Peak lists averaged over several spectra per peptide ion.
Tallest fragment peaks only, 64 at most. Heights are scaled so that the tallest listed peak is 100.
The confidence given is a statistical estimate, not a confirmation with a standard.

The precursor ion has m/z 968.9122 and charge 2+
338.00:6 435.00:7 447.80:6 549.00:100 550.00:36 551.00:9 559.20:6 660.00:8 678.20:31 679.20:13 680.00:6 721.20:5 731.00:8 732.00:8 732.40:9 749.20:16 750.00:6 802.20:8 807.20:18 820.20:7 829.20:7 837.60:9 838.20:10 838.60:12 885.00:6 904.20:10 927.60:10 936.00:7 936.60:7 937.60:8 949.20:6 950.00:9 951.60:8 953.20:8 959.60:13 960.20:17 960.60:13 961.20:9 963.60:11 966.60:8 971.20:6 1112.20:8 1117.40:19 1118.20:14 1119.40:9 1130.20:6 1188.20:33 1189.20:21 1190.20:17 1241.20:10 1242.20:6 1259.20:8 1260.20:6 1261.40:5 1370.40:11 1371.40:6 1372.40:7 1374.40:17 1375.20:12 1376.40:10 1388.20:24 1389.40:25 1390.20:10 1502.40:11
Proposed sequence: VYGDGAWAM[Oxidation]YEEPNYR
Certainty: 0.99
Chemical formula: C87H117N21O28S
Source protein: Gamma-crystallin N-A (crygna, Q5XTN8)
Location: 134-149
Explained peaks: y2 (338.00), y4 (549.00), y4 isotope (550.00), y8^2+ (559.20), y5-H2O (660.00), y5 (678.20), y5 isotope (679.20), a7 (721.20), b7-H2O (731.00), b7 (749.20), b8-H2O (802.20), y6 (807.20), b8 (820.20), y14^2+ (837.60), b9-H2O (949.20), y7-NH3 (953.20), precursor-H2O^2+ (959.60), b10-H2O (1112.20), y8 (1117.40), b10 (1130.20), y9 (1188.20), y9 isotope (1189.20), b11-H2O (1241.20), b11-H2O isotope (1242.20), b11 (1259.20), b11 isotope (1260.20), b12-H2O (1370.40), b12-H2O isotope (1371.40), y10 (1374.40), b12 (1388.20), y12 (1502.40)

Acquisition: This sample is of Danio rerio origin. Fragmentation technique: CID. The fragment scans are low resolution (about ±0.5 m/z).